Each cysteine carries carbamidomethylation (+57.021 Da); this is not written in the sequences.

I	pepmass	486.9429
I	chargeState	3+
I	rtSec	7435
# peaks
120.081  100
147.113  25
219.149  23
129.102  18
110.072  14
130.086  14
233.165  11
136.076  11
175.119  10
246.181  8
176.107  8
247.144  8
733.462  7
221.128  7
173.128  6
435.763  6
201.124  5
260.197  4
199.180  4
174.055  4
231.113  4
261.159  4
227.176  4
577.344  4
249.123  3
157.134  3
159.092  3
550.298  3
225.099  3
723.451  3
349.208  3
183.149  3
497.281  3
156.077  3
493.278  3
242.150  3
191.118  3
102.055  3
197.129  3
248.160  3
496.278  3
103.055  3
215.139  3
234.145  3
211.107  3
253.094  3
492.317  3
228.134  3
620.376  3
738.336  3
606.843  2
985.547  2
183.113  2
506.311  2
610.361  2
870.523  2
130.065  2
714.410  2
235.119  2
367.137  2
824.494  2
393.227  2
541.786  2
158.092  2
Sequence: VFLNN(+0.98)HLQFVVK
Reliability: 98%
Modifications: deamidation on N5; Calculated monoisotopic mass: 1457.8031 Da; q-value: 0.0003; Source protein: Transmembrane 9 superfamily member (CELE_ZK858.6, B3WFW5); Protein positions: 201-212; Taxon: Caenorhabditis elegans; Precursor neutral mass: 1457.807 Da
Annotated peaks: y1 = 147.113; y2 = 246.181; y3²⁺ = 173.128; y4 = 492.317; y5 = 620.376; y6 = 733.462; y7 = 870.523; y7²⁺ = 435.763; y8 = 985.547; y8²⁺ = 493.278; y9²⁺ = 550.298; y10²⁺ = 606.843; b2 = 247.144; y1-H2O = 129.102; y1-NH3 = 130.086; y9-NH3²⁺ = 541.786; a2 = 219.149; internal-N(+0.98)H-CO = 225.099; internal-LN = 228.134; internal-FL-CO = 233.165; internal-LQ = 242.150; internal-N(+0.98)H = 253.094; internal-FL = 261.159; internal-NN(+0.98)H = 367.137; imm H = 110.072; imm F = 120.081

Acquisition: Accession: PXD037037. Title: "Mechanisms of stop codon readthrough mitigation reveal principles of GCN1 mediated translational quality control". Species listed for the study: Caenorhabditis elegans and Homo sapiens. The study examines how metazoan cells clear proteins made by stop codon readthrough into the 3′UTR, involving the BAG6 chaperone complex and the ribosome collision sensor GCN1. Proteomics covers affinity pull-downs (GFP-Trap interactome and mRNA pull-down of a YFP reporter) from C. elegans and samples from human HEK293 cells. The protein sample was treated with trypsin for digestion. Tandem mass spectra were obtained on Q Exactive HF by means of HCD fragmentation.